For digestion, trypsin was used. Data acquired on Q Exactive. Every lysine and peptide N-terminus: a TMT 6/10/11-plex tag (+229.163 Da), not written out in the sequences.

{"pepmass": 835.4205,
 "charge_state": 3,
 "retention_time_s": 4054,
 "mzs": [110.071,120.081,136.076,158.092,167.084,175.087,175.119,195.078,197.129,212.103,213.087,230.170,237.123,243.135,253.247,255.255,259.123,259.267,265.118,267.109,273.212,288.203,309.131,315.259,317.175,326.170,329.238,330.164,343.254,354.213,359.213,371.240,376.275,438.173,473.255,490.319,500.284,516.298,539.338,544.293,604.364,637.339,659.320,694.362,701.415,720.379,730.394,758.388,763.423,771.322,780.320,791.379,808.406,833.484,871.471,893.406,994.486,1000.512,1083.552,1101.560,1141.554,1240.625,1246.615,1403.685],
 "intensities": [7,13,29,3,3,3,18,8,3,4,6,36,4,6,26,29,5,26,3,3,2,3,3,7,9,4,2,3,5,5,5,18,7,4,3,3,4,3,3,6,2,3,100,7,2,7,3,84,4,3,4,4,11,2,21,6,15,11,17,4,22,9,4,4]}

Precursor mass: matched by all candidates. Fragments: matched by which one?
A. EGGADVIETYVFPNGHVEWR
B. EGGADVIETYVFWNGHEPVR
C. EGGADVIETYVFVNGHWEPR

B fits best. The counts of b and y ions that match are 13 for A, 18 for B and 13 for C.

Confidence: confident, 99%
Peak annotations: {"b5": 659.32, "b6": 758.39, "intact tag": 230.17, "imm Y": 136.08, "y9": 1141.55, "b7": 871.47, "y1": 175.12, "y3": 371.24, "b9-H2O": 1083.55, "y8": 994.49, "imm F": 120.08, "y7": 808.41, "b8": 1000.51, "y10": 1240.63, "y6": 694.36, "imm H": 110.07, "b4": 544.29, "int. IE": 243.14, "y3-NH3": 354.21, "b1": 359.21, "y7-NH3": 791.38, "b9": 1101.56, "y4": 500.28, "int. EPV": 326.17, "int. TY-CO": 237.12, "int. NGHE": 438.17, "b10-H2O": 1246.62, "y11": 1403.69, "y1-NH3": 158.09, "y5": 637.34, "int. TY": 265.12, "a6": 730.39, "a4": 516.30, "int. NGH": 309.13, "int. HE": 267.11, "b3": 473.26, "int. PV": 197.13}